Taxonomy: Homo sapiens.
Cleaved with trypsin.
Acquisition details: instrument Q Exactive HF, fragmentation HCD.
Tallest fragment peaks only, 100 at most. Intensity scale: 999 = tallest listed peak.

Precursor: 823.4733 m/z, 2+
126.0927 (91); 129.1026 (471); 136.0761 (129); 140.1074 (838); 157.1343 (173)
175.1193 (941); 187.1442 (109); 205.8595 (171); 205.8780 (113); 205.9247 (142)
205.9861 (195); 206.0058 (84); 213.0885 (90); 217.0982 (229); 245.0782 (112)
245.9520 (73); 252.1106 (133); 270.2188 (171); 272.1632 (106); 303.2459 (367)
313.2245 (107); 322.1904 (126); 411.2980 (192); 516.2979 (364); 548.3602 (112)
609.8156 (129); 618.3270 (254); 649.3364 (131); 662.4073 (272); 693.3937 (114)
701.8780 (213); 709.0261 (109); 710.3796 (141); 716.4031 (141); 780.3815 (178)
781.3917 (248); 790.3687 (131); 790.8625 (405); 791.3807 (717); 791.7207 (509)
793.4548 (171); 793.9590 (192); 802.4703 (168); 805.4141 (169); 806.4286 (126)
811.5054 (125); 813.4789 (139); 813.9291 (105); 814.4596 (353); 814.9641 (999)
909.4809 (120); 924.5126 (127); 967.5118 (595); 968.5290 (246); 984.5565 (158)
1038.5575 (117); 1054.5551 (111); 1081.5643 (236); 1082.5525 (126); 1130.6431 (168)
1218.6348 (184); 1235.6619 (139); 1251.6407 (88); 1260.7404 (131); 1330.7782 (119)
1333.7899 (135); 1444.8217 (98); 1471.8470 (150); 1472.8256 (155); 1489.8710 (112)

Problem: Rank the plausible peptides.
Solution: LLK(+56.03)HNPSQRPMLR (prob. 90%)

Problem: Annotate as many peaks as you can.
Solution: y1 = 175.12; b3 = 411.30; y4 = 516.30; b4 = 548.36; y10-NH3^2 = 609.82; y10^2 = 618.33; b5 = 662.41; y11-NH3^2 = 701.88; y11^2 = 710.38; precursor-H2O^2 = 814.46; precursor-NH3^2 = 814.96; y8-NH3 = 967.51; y8 = 984.56; y9-NH3 = 1081.56; b9 = 1130.64; y10-NH3 = 1218.63; y10 = 1235.66; b12 = 1471.85

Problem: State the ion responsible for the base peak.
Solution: m/z 814.9641 is labelled precursor-NH3^2, which refers to the whole peptide after loss of ammonia.

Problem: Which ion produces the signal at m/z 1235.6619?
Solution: The signal at m/z 1235.6619 is annotated y10: the last 10 residues (HNPSQRPMLR), charge 1+.

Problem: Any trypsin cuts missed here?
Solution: No missed sites.

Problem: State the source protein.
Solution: Aurora kinase A (AURKA, O14965), residues 363 to 375.